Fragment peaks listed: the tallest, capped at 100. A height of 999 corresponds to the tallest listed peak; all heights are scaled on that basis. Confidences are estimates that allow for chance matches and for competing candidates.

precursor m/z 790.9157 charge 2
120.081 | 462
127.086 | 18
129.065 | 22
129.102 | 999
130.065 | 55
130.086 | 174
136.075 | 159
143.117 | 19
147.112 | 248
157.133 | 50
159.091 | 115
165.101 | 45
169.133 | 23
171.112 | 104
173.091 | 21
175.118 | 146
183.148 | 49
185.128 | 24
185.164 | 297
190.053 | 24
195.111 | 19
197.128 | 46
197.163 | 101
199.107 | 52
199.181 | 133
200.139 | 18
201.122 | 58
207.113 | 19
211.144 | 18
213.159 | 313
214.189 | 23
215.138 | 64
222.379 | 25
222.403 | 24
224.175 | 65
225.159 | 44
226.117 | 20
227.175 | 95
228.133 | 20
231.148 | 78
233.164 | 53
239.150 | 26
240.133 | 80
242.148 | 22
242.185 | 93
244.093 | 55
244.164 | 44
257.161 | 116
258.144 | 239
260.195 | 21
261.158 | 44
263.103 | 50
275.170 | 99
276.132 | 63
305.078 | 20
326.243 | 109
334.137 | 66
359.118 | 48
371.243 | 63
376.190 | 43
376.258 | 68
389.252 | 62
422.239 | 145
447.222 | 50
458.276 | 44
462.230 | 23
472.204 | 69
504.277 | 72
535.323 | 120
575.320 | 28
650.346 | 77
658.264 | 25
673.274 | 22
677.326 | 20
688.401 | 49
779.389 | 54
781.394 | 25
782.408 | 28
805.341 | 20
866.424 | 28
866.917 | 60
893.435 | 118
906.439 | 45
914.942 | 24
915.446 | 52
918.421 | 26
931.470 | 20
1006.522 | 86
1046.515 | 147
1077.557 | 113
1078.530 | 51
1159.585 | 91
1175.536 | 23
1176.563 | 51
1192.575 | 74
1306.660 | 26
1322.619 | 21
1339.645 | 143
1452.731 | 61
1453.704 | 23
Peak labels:
- 129.102: y1-H2O
- 120.081: imm F
- 147.112: y1
- 258.144: y2-NH3
- 130.086: y1-NH3
- 1046.515: b9
- 422.239: y3
- 1339.645: y11
- 535.323: y4
- 893.435: y7
- 257.161: y2-H2O
- 1077.557: y9
- 275.170: y2
- 242.185: b2
- 1159.585: b10
- 1006.522: y8
- 650.346: y5
- 1192.575: y10
- 504.277: b4
- 472.204: int. LNED
- 334.137: int. FDA
- 224.175: b2-H2O
- 371.243: b3-H2O
- 389.252: b3
- 1452.731: y12
- 779.389: y6
- 447.222: y7^2+
- 688.401: b6
- 359.118: int. NED
- 225.159: b2-NH3
- 575.320: b5
- 782.408: precursor-NH3^2+
- 1306.660: b11
- 1175.536: y10-NH3
- 214.189: a2
- 1322.619: y11-NH3
- 931.470: b8
Suggested sequence: KLFDALNEDLFQK, 0.99
Modified residues: none
Calculated mass: 1579.8246 Da
Precursor error: -4.9 ppm
Intensity explained: 56%
Backbone bonds with an ion: 12 of 12
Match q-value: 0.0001
Source protein: Heat shock 70 kDa protein 13 (Hspa13, Q8BM72)
Residues: 368-380
Protein's organism: Mus musculus
Neutral mass: 1579.817 Da
Order taken from the database: none

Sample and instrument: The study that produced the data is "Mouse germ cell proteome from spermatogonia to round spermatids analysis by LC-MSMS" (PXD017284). In terms of species, the sample is from Mus musculus. Experimental condition: material: male germ cells; fraction: fraction 3. Protease: trypsin. Fragmentation: HCD; instrument: Q Exactive HF.